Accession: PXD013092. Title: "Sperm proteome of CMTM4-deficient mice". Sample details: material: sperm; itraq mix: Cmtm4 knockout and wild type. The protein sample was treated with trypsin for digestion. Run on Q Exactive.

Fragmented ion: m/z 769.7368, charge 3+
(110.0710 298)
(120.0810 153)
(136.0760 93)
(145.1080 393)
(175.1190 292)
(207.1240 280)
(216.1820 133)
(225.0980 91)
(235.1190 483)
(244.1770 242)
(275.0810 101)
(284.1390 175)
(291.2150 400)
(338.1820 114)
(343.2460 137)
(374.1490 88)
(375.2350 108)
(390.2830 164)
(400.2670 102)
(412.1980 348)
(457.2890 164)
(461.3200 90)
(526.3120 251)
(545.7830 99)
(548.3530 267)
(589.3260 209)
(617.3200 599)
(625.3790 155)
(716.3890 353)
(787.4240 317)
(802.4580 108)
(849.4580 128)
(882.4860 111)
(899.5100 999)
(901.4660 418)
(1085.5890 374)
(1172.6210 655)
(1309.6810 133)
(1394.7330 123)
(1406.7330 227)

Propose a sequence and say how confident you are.
  (+144.10)-VVGGC(+57.02)VANPHSWPWQISLR (near certain, 99%)

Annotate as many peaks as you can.
m/z 175.1190: y1
m/z 375.2350: y3
m/z 802.4580: y6
m/z 899.5100: y7
m/z 1085.5890: y8
m/z 1172.6210: y9
m/z 1309.6810: y10
m/z 1406.7330: y11
m/z 244.1770: b1
m/z 343.2460: b2
m/z 400.2670: b3
m/z 457.2890: b4
m/z 617.3200: b5
m/z 716.3890: b6
m/z 787.4240: b7
m/z 901.4660: b8
m/z 882.4860: y7-NH3
m/z 216.1820: a1
m/z 589.3260: a5
m/z 207.1240: internal PH-CO
m/z 225.0980: internal HS
m/z 235.1190: internal PH
m/z 275.0810: internal GGC(+57.02)
m/z 284.1390: internal WP
m/z 374.1490: internal VGGC(+57.02)
m/z 412.1980: internal PWQ
m/z 110.0710: imm(H)
m/z 145.1080: tag ion

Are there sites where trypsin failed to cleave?
No missed sites.